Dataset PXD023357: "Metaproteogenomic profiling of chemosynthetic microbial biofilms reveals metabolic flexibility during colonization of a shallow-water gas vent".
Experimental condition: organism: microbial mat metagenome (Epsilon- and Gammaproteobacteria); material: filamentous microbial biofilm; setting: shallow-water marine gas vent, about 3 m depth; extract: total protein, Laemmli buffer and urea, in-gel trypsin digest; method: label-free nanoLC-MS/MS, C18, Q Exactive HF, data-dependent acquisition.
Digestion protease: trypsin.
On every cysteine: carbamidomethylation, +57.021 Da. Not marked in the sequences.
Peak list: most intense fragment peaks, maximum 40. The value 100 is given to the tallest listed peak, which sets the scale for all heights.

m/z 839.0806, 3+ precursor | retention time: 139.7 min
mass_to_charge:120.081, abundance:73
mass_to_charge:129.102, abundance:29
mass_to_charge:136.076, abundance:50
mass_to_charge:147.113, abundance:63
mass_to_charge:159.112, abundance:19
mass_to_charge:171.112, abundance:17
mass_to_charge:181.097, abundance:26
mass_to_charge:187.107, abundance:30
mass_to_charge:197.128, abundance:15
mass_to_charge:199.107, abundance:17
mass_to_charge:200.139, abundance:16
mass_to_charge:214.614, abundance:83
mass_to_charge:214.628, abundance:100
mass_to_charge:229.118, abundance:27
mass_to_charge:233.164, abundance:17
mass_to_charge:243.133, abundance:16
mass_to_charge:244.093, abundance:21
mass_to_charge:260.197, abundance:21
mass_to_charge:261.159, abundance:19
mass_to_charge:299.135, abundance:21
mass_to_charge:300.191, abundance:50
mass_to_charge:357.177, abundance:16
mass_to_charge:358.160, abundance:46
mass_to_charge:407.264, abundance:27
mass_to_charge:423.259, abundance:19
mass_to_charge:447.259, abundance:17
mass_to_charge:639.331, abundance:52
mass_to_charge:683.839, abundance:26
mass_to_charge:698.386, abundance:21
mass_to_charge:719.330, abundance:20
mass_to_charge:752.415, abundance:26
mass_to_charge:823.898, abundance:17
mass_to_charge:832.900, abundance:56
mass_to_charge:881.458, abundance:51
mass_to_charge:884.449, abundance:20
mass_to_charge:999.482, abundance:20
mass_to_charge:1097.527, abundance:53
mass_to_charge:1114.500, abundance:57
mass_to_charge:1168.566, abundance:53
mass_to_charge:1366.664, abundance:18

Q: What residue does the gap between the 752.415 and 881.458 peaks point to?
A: The residue mass of glutamate (E) is 129.043, which matches the gap of 129.043.

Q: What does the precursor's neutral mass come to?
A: By the relation M = (m/z − 1.00728) × 3, M is 2514.220 Da.

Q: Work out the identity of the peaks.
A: y1 +K 147.113 | y2 +L 260.197 | y3 +Y 423.259 | y5 +SE 639.331 | y6 +L 752.415 | y7 +E 881.458 | y9 +SE 1097.527 | y10 +A 1168.566 | y12 +PT 1366.664 | y12^2 683.839 | y16^2 832.900 | b2 +SV 187.107 | b3 +L 300.191 | b4 +F 447.259 | y1-18 129.102 | y16-18^2 823.898 | a2 159.112 | int(PT-28) 171.112 | int(PT-18) 181.097 | int(PT) 199.107 | int(LF-28) 233.164 | int(EL) 243.133 | int(LF) 261.159 | int(GSPG) 299.135 | int(SPTA) 357.177 | immonium F 120.081 | immonium Y 136.076

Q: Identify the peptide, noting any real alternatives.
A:
1. SVLFIM[Oxidation]GSPGGSPTASEELSEYLK: 99%

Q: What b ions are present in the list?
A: b2, b3 and b4.

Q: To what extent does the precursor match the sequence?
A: Error 0.0 ppm vs. calculated m/z 839.0806.